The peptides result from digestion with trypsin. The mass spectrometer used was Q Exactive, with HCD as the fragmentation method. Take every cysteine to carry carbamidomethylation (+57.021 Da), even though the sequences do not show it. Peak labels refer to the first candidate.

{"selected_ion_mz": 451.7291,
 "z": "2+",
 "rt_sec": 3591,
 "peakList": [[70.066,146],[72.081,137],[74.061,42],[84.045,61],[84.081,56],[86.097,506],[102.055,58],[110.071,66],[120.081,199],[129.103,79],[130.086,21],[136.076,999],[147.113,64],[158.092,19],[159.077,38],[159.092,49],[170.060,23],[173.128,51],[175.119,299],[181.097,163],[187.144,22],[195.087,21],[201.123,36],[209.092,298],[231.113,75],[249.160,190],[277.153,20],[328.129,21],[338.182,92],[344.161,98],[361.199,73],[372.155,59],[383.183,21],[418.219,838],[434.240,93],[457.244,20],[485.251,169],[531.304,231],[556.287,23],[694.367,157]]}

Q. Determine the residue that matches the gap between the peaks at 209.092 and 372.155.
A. A gap of 163.063 fits tyrosine (Y), residue mass 163.063.

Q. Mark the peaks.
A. 175.119 is y(1), 361.199 is y(2), 418.219 is y(3), 531.304 is y(4), 694.367 is y(5), 209.092 is b(2), 372.155 is b(3), 158.092 is y(1)-NH3, 84.045 is a(1), 181.097 is a(2), 344.161 is a(3), 249.160 is int(YL-CO), 277.153 is int(YL), 70.066 is imm P, 86.097 is imm L/I, 136.076 is imm Y, 159.092 is imm W

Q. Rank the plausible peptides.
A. [-17.0265]-QPYLGWR (secure)